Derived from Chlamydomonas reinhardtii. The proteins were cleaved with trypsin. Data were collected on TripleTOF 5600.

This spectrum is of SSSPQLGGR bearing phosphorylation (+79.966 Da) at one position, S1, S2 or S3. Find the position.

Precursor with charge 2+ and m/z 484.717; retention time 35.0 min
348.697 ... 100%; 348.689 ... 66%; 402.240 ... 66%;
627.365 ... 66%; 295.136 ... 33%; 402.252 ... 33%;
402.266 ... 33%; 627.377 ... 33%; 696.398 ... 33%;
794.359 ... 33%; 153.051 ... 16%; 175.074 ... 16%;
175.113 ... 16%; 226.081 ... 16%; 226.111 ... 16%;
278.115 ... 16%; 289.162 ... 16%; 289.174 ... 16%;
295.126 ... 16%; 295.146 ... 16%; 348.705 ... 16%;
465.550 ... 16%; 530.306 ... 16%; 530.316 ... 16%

For b2+ at 175.074 and y7+ at 794.359, S3 gives a match and placement on S2 gives none. Localization to S3 is in line with b2+ at 175.074 and y7+ at 794.359; localization to S1 is not. site: S3 | peptide: SSS[+79.9663]PQLGGR.

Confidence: very strong, 99%
Marked peaks: {"y7-H3PO4++": 348.69, "y4+": 402.24, "y6+": 627.37, "y7+": 794.36, "b2+": 175.07, "y3+": 289.16, "y5+": 530.31}